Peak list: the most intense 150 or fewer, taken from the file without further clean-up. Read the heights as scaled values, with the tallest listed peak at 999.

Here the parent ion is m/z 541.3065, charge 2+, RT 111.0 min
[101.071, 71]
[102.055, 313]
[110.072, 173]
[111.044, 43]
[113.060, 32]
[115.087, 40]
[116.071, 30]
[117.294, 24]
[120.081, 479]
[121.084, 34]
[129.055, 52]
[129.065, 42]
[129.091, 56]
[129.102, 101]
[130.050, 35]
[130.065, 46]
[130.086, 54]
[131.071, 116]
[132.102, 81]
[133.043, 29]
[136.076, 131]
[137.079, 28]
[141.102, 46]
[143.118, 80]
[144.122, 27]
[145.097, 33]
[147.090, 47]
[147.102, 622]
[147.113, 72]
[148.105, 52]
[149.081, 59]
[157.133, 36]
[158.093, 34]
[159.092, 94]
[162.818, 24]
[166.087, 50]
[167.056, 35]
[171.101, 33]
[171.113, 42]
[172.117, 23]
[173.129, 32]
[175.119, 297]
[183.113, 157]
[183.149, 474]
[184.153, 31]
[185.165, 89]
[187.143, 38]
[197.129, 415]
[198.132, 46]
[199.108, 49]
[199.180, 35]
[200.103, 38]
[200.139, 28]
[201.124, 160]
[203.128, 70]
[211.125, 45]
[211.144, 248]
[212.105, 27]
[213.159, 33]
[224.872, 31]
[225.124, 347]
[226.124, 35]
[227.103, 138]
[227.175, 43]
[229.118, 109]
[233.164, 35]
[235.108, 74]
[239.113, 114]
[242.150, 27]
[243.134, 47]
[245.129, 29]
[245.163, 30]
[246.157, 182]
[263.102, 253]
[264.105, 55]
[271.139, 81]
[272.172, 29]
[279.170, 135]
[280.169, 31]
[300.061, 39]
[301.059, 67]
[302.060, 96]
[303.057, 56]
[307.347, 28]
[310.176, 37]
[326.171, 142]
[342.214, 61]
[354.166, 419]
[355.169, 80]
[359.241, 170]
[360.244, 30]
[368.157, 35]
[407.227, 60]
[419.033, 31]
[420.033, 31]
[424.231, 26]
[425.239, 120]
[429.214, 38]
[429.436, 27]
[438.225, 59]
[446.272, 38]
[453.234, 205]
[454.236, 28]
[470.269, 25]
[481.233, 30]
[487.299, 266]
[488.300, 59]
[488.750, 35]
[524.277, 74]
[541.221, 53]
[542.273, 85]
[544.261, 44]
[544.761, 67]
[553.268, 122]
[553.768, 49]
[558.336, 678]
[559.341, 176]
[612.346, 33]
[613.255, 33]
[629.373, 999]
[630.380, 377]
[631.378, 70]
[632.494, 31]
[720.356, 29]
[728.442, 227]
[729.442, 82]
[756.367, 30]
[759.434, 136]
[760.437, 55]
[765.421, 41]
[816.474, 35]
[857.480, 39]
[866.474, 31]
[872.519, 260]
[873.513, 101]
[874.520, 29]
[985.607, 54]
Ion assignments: 629.373 y_6, 558.336 y_5, 354.166 b_3, 197.129 a_2, 630.380 y_6 isotope, 225.124 b_2, 102.055 immonium E, 175.119 y_1, 487.299 y_4, 728.442 y_7, 453.234 b_4, 246.157 y_2, 559.341 y_5 isotope, 359.241 y_3, 326.171 a_3, 425.239 a_4, 729.442 y_7 isotope, 271.139 int(AAQ), 355.169 b_3 isotope, 524.277 b_5, 101.071 immonium Q, 631.378 y_6 2nd isotope, 342.214 y_3-17, 488.300 y_4 isotope, 198.132 a_2 isotope, 857.480 y_8, 158.093 y_1-17, 612.346 y_6-17, 360.244 y_3 isotope, 454.236 b_4 isotope, 242.150 int(VAA), 470.269 y_4-17
Rank 1: (pyro)-QLEVAAQLAR, probability 99%
Mass error: +5.3 ppm | Share of listed intensity explained: 44% | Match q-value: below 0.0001 | From protein: Cilia- and flagella-associated protein 74 (CFAP74, D4P3R7) | Residues: 389-398 | Residues the ladder does not order: Q1-L2

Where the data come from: Sampled organism(s): Chlamydomonas reinhardtii. Recorded for this sample: strain: 21gr (CC-1690, mt+); genotype: wild type; material: cilia. The enzyme used for digestion was trypsin. Instrument used: Q Exactive HF. Fragmentation used: HCD.